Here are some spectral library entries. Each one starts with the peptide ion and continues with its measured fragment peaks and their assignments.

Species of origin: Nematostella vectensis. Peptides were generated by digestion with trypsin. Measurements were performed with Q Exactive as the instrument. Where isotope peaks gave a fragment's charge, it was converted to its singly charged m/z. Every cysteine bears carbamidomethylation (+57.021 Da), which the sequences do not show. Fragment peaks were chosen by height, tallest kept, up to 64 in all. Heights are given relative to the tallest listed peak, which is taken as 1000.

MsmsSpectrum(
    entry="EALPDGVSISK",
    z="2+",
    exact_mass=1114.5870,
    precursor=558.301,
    peak_mz=np.array([84.0450, 84.0813, 86.0970, 101.0714, 102.0552, 104.0530, 120.0813, 129.1023, 130.0651, 130.0862, 136.0757, 147.1126, 155.0817, 157.0973, 159.0916, 173.0922, 175.1191, 178.0530, 183.0766, 183.1127, 185.0926, 187.1440, 197.1288, 201.0869, 201.1234, 210.0252, 213.0865, 215.1388, 229.1182, 234.1447, 243.1336, 245.0761, 258.1444, 268.1653, 270.1075, 275.1706, 296.1596, 298.1389, 314.1709, 316.1499, 331.1989, 341.1819, 347.2285, 358.1608, 369.1765, 390.2012, 409.1738, 427.1823, 434.2608, 438.1955, 456.2116, 503.2825, 551.2831, 569.2920, 590.3508, 604.3307, 705.3764, 733.3704, 784.4211, 802.4303, 848.3979, 915.5154, 961.4822, 1116.6310]),
    height=np.array([29, 49, 745, 16, 25, 25, 34, 264, 21, 22, 85, 55, 36, 68, 36, 127, 17, 19, 104, 20, 27, 41, 17, 393, 53, 201, 53, 46, 46, 61, 22, 22, 36, 26, 33, 47, 19, 41, 30, 44, 23, 33, 16, 47, 36, 31, 22, 21, 75, 18, 26, 18, 41, 23, 109, 30, 81, 40, 46, 1000, 132, 46, 63, 23]),
    ion=["imm E-H2O", "imm K-NH3", "imm L/I", "", "a1", "", "", "y1-H2O", "", "y1-NH3", "", "y1", "", "internal-GV", "", "a2", "", "", "b2-H2O", "internal-SI-H2O", "internal-PD-CO", "", "", "b2", "internal-SI", "", "internal-PD", "", "", "y2", "", "", "", "", "internal-PDG", "", "b3-H2O", "", "b3", "", "", "", "y3", "", "internal-PDGV", "", "", "", "y4", "", "internal-PDGVS", "", "", "internal-PDGVSI", "y6", "", "y7", "", "y8-H2O", "y8", "", "y9", "", ""]
)
Match probability: 0.99

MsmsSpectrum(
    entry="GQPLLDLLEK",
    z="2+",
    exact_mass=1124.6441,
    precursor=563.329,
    peak_mz=np.array([84.0448, 84.0813, 85.0402, 86.0970, 88.0400, 101.0714, 102.0556, 104.0533, 110.0716, 120.0810, 129.0660, 129.1025, 130.0651, 132.0811, 132.1017, 136.0752, 141.0657, 143.1177, 147.0766, 147.1128, 152.0339, 157.1335, 158.0923, 159.0916, 169.0610, 171.1127, 175.1192, 183.1493, 186.0874, 187.0879, 187.1070, 199.1812, 201.1235, 211.1441, 213.1609, 216.1136, 229.1185, 243.1327, 244.1083, 258.1441, 323.1751, 324.2279, 342.2018, 389.2375, 430.2224, 439.2556, 502.3231, 524.3488, 552.3397, 573.2799, 577.2952, 617.3498, 637.4284, 665.4271, 665.8325, 688.3058, 690.3752, 730.4359, 794.4628, 801.3793, 843.5148, 940.5718, 1331.6458, 1443.7358]),
    height=np.array([92, 101, 17, 762, 18, 45, 60, 49, 80, 256, 168, 157, 21, 70, 18, 76, 100, 18, 36, 104, 105, 56, 72, 86, 333, 17, 95, 324, 382, 67, 28, 33, 108, 166, 19, 79, 58, 17, 86, 37, 47, 36, 36, 46, 51, 95, 72, 34, 70, 83, 78, 85, 17, 19, 108, 17, 31, 272, 45, 18, 109, 1000, 64, 139]),
    ion=["imm E-H2O", "imm K-NH3", "", "imm L/I", "imm D", "imm Q", "imm E", "", "", "", "", "y1-H2O", "", "", "", "", "", "", "", "y1", "", "", "a2", "", "b2-NH3", "", "", "internal-PL-CO", "b2", "", "", "", "internal-LD-CO", "internal-PL", "", "", "internal-LD", "internal-LE", "", "y2-H2O", "", "internal-PLL", "internal-LLD", "y3", "", "internal-PLLD", "y4", "", "internal-PLLDL", "", "", "y5", "", "internal-PLLDLL", "", "", "", "y6", "", "", "y7", "y8", "", ""]
)
Match probability: 0.99